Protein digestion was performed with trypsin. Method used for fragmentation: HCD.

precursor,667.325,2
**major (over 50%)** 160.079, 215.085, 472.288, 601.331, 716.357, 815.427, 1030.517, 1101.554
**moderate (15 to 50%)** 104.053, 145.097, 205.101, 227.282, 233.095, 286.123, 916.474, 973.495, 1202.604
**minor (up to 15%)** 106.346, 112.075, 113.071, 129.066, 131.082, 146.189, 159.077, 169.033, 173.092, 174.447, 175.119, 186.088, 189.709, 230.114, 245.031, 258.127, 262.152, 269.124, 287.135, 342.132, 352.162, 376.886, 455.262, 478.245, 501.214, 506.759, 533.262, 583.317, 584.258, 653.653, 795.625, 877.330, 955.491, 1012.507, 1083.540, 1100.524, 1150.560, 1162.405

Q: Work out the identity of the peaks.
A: 104.05 = imm(M) | 129.07 = internal-AG | 131.08 = internal-GT-CO | 145.10 = internal-TA-CO | 159.08 = internal-GT | 173.09 = internal-TA | 175.12 = y1 | 186.09 = internal-AGG | 205.10 = a2 | 215.09 = b2-H2O | 230.11 = internal-TAG | 233.10 = b2 | 262.15 = y2 | 286.12 = b3-H2O | 287.14 = internal-TAGG | 342.13 = internal-DEP | 455.26 = y4-NH3 | 472.29 = y4 | 478.25 = y9-H2O²⁺ | 501.21 = b6-H2O | 506.76 = y10-H2O²⁺ | 583.32 = y5-H2O | 601.33 = y5 | 716.36 = y6 | 815.43 = y7 | 916.47 = y8 | 955.49 = y9-H2O | 973.50 = y9 | 1012.51 = y10-H2O | 1030.52 = y10 | 1083.54 = y11-H2O | 1101.55 = y11 | 1202.60 = y12

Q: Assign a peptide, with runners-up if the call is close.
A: MTAGGTVDEPISR [99%]

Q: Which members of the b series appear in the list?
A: b2.

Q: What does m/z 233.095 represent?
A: The m/z 233.095 peak is b2, meaning the first 2 residues (MT), charge 1+.